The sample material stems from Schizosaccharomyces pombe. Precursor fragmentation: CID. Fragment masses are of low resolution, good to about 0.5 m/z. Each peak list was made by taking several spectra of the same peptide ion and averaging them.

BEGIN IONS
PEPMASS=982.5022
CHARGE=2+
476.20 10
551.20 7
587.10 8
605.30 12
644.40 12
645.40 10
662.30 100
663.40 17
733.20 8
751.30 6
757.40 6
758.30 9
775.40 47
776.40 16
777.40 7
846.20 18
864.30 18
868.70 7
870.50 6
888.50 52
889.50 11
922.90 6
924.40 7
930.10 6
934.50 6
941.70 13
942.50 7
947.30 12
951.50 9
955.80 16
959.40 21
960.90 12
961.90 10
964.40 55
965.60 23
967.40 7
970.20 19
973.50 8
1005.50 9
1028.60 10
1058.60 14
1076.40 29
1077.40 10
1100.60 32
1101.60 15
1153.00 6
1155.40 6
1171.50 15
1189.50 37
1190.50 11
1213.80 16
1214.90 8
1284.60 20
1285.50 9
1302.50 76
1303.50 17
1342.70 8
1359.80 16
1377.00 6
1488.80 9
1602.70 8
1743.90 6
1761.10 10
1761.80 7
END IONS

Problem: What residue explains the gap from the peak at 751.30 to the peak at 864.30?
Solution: Here the gap is 113.00, a match for leucine or isoleucine (L/I) with its residue mass of 113.08.

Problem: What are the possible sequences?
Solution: SGGFSDAEIIVLLGENGTGK
Match probability: 99%

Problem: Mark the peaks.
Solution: 476.20 y5; 551.20 b6; 605.30 y6; 644.40 y7-H2O; 662.30 y7; 663.40 y7 13C; 733.20 b8-H2O; 751.30 b8; 757.40 y8-H2O; 758.30 y8-NH3; 775.40 y8; 776.40 y8 13C; 846.20 b9-H2O; 864.30 b9; 870.50 y9-H2O; 888.50 y9; 889.50 y9 13C; 930.10 y19-H2O++; 959.40 b10-H2O; 973.50 parent-H2O++; 1058.60 b11-H2O; 1076.40 b11; 1077.40 b11 13C; 1100.60 y11; 1101.60 y11 13C; 1171.50 b12-H2O; 1189.50 b12; 1190.50 b12 13C; 1213.80 y12; 1214.90 y12 13C; 1284.60 b13-H2O; 1285.50 b13-H2O 13C; 1302.50 b13; 1303.50 b13 13C; 1342.70 y13; 1359.80 b14; 1488.80 b15; 1602.70 b16; 1743.90 b18-NH3; 1761.10 b18

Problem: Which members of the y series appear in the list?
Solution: y5, y6, y7, y8, y9, y11, y12 and y13.

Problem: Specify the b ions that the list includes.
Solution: b6, b8, b9, b11, b12, b13, b14, b15, b16 and b18.

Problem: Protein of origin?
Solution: Translation initiation factor rli1 (rli1, O60102), residues 369 to 388.

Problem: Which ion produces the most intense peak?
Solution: The signal at m/z 662.30 corresponds to y7, namely the last 7 residues (GENGTGK), charge 1+.